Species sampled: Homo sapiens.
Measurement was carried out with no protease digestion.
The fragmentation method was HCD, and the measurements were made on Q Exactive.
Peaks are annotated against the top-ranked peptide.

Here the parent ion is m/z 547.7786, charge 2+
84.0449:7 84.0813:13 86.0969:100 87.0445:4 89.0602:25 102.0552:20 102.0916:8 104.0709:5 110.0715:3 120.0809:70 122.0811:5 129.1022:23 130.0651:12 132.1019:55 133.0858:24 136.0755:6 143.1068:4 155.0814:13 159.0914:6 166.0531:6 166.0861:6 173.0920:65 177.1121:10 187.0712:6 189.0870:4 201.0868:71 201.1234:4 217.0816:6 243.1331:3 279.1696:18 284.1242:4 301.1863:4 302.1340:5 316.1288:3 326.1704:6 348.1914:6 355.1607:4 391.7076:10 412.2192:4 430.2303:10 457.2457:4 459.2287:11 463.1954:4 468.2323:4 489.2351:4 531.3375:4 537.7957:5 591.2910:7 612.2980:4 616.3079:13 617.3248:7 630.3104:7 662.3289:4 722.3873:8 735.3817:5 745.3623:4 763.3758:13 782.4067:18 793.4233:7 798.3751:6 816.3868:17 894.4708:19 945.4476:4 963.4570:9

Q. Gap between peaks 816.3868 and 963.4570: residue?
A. For a gap of 147.0702, the match is phenylalanine (F), with residue mass 147.0684.

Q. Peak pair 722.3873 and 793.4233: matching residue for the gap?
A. The spacing of 71.0360 matches alanine (A), whose residue mass is 71.0371.

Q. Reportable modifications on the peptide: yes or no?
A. Modifications to report: none.

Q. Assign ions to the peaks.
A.
immonium L/I	86.10
b2	201.09
immonium F	120.08
a2	173.09
y1	132.10
immonium E	102.06
y7	894.47
y2	279.17
b7	816.39
immonium K-17	84.08
internal-ETAK	430.23
b8	963.46
y5	722.39
b6	630.31
immonium E-18	84.04
y6	793.42
internal-KEWF	591.29
b7-18	798.38
immonium W	159.09
b3	302.13
b6-18	612.30
b8-18	945.45
b3-18	284.12
b4-18	355.16
internal-TAK	301.19
internal-EWF	463.20
internal-EW	316.13

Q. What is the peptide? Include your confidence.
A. AETAKEWFL
Confidence: very strong

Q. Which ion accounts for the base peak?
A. The signal at m/z 86.0969 is annotated immonium L/I: the immonium ion of leucine or isoleucine.

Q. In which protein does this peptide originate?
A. Glucose-6-phosphate isomerase (GPI, P06744), residues 222 to 230.